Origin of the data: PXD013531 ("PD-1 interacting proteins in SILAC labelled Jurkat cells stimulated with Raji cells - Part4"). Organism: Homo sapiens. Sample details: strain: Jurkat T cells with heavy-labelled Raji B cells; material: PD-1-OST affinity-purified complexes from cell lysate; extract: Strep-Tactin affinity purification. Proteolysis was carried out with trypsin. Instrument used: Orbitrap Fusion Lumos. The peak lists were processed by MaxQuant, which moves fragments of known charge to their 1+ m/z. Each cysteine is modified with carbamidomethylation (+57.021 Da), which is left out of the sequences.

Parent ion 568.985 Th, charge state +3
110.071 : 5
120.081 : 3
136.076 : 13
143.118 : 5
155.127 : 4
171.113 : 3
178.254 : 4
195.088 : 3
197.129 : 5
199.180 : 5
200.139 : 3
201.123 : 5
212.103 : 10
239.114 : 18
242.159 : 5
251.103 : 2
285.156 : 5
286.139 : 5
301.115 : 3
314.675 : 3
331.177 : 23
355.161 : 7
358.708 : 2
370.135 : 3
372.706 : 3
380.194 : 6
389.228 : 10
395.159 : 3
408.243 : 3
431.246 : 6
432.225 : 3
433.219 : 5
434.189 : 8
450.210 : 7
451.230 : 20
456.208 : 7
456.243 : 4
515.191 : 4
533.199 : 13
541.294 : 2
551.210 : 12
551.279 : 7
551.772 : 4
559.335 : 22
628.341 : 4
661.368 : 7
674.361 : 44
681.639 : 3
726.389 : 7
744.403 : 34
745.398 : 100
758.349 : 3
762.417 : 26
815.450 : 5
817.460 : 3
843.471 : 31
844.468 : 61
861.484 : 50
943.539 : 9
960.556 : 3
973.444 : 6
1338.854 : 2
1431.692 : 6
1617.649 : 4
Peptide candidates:
#1 ELHAPLTVVADGLFSK(+8.01) (99%)
Theoretical neutral mass: 1703.9338 Da
Intensity explained: 67%
Backbone bonds with an ion: 11 of 15
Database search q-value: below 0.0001
Protein match: Squalene monooxygenase (SQLE, Q14534)
Species: Homo sapiens
Precursor neutral mass: 1703.933 Da
Residues whose order the peaks leave open: E1-H3, P5-L6, G12-L13
Annotated peaks:
110.071 : 5 Imm-H
120.081 : 3 Imm-F
136.076 : 13 ?
143.118 : 5 int. VA-CO
155.127 : 4 y1
171.113 : 3 int. VA
178.254 : 4 ?
195.088 : 3 ?
197.129 : 5 ?
199.180 : 5 ?
200.139 : 3 ?
201.123 : 5 int. TV
212.103 : 10 ?
239.114 : 18 ?
242.159 : 5 y2
251.103 : 2 ?
285.156 : 5 ?
286.139 : 5 int. VAD
301.115 : 3 ?
314.675 : 3 ?
331.177 : 23 ?
355.161 : 7 ?
358.708 : 2 ?
370.135 : 3 ?
372.706 : 3 b7-H2O 2+
380.194 : 6 b3
389.228 : 10 y3
395.159 : 3 ?
408.243 : 3 ?
431.246 : 6 b8 2+
432.225 : 3 ?
433.219 : 5 b4-H2O
434.189 : 8 ?
450.210 : 7 ?
451.230 : 20 b4
456.208 : 7 ?
456.243 : 4 ?
515.191 : 4 ?
533.199 : 13 ?
541.294 : 2 ?
551.210 : 12 ?
551.279 : 7 ?
551.772 : 4 ?
559.335 : 22 y5
628.341 : 4 ?
661.368 : 7 b6
674.361 : 44 y6
681.639 : 3 ?
726.389 : 7 ?
744.403 : 34 b7-H2O
745.398 : 100 y7
758.349 : 3 ?
762.417 : 26 b7
815.450 : 5 ?
817.460 : 3 ?
843.471 : 31 b8-H2O
844.468 : 61 y8
861.484 : 50 b8
943.539 : 9 y9
960.556 : 3 b9
973.444 : 6 ?
1338.854 : 2 ?
1431.692 : 6 ?
1617.649 : 4 ?